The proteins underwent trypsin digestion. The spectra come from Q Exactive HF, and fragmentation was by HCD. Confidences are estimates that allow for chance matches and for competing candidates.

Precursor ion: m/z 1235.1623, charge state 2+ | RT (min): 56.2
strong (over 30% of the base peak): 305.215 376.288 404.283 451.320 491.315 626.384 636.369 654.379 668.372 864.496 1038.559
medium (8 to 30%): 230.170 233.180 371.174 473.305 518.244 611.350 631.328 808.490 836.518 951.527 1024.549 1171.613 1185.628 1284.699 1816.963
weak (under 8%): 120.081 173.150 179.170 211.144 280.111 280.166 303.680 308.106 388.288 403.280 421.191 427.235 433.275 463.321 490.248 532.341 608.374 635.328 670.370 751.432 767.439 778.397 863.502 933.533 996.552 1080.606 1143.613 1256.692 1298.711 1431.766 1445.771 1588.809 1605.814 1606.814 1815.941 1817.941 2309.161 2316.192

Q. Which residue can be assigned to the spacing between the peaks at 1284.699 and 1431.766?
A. That is a gap of 147.067, so it matches phenylalanine (F) (residue mass 147.068).

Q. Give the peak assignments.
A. 864.496 y5; 404.283 b1; 491.315 b2; 668.372 y3; 654.379 b3; 626.384 a3; 451.320 y1; 376.288 a1; 305.215 tag ion; 636.369 b3-H2O; 1038.559 y7; 951.527 y6; 1185.628 y8; 1024.549 b6; 1171.613 b7; 611.350 y2; 473.305 b2-H2O; 371.174 PLC[+57.0215] internal; 518.244 PLC[+57.0215]F internal; 1284.699 b8; 631.328 PLC[+57.0215]FI internal; 421.191 LC[+57.0215]F internal; 751.432 b4; 1143.613 a7; 1815.941 y13; 1298.711 y9; 996.552 a6; 767.439 y4; 1431.766 b9; 463.321 a2; 120.081 imm. F; 308.106 C[+57.0215]F internal; 1445.771 y10; 211.144 PL internal; 280.111 C[+57.0215]F-CO internal; 778.397 PLC[+57.0215]FIF internal

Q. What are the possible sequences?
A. [+304.2071]-VSYPLC[+57.0215]FIFSSPVGC[+57.0215]K[+304.2071] - 0.99

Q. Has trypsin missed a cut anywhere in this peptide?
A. None present.